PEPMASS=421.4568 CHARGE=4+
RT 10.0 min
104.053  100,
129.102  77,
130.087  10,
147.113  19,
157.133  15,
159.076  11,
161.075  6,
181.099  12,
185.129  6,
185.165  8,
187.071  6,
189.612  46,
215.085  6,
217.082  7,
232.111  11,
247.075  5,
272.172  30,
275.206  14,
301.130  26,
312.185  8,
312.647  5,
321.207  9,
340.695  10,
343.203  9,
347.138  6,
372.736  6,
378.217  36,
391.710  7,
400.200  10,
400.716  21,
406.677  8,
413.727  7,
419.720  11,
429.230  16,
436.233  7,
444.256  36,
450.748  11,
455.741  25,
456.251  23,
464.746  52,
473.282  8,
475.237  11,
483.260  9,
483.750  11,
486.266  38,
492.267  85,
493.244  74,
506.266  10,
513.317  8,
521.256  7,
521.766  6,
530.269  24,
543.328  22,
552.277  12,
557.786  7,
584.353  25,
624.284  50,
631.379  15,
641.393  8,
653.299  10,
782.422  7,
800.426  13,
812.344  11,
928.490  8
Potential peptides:
#1 ALRDKTDAGMMDCKK, 99%
PTMs: none | Chemical formula: C67H119N21O23S3 | Calculated mass: 1681.7950 Da | Error: +1.8 ppm | Bond coverage: 11 of 14 | Stretches of unproven order: A1-L2, R3-K5
Peak annotations:
104.05 → M immonium
129.10 → y_1-H2O
130.09 → y_1-NH3
147.11 → y_1
157.13 → a_2
159.08 → internal-DA-CO
181.10 → y_3-NH3 2+
185.13 → b_2
187.07 → internal-DA
189.61 → y_3 2+
217.08 → internal-TD
232.11 → internal-CK
247.08 → internal-MD
275.21 → y_2
312.65 → y_5 2+
343.20 → b_6 2+
347.14 → internal-DCK
378.22 → y_3
391.71 → b_7-H2O 2+
400.72 → b_7 2+
406.68 → y_7 2+
436.23 → b_8 2+
455.74 → b_9-H2O 2+
464.75 → b_9 2+
475.24 → y_4-H2O
493.24 → y_4
513.32 → internal-LRDK
521.26 → b_10-H2O 2+
530.27 → b_10 2+
584.35 → b_5
624.28 → y_5
653.30 → b_12 2+
782.42 → b_7-H2O
800.43 → b_7
812.34 → y_7
928.49 → b_9

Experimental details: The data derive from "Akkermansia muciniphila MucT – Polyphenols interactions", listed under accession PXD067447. Sample species: Akkermansia muciniphila ATCC BAA-835. The peptides come from proteins digested with trypsin. The measurements used Orbitrap Exploris 480 as the mass spectrometer and HCD for fragmentation.